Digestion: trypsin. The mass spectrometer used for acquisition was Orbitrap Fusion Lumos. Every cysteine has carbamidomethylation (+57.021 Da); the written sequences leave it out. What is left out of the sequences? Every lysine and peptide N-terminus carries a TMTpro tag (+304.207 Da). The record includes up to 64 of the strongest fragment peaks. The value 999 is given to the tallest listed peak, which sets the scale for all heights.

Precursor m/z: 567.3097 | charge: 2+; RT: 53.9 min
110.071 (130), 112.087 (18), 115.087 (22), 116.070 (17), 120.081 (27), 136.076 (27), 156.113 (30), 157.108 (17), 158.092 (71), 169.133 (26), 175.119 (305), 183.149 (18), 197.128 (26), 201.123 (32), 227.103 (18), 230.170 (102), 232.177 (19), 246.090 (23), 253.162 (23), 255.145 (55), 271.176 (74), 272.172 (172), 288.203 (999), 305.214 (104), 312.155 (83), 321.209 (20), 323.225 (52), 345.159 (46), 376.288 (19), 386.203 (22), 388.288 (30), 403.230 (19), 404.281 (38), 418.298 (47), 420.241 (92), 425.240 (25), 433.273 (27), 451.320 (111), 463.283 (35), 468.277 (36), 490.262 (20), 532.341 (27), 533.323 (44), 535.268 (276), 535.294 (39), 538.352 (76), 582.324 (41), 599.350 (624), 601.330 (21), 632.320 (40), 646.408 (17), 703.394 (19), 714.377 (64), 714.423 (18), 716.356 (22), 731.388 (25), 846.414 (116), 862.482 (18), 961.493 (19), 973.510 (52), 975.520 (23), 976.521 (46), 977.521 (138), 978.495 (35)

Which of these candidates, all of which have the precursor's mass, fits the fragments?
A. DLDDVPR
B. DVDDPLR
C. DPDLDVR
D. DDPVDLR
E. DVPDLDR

Pick D, DDPVDLR.

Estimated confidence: confident, 99%
Fragment annotation: 112.087 -> immonium R-NH3, 157.108 -> y1-H2O, 158.092 -> y1-NH3, 169.133 -> internal PV-CO, 175.119 -> y1, 197.128 -> internal PV, 271.176 -> y2-NH3, 288.203 -> y2, 305.214 -> tag ion, 312.155 -> internal DPV, 386.203 -> y3-NH3, 403.230 -> y3, 420.241 -> b1, 425.240 -> internal PVDL, 535.268 -> b2, 582.324 -> y5-NH3, 599.350 -> y5, 632.320 -> b3, 703.394 -> a4, 714.377 -> y6, 731.388 -> b4, 846.414 -> b5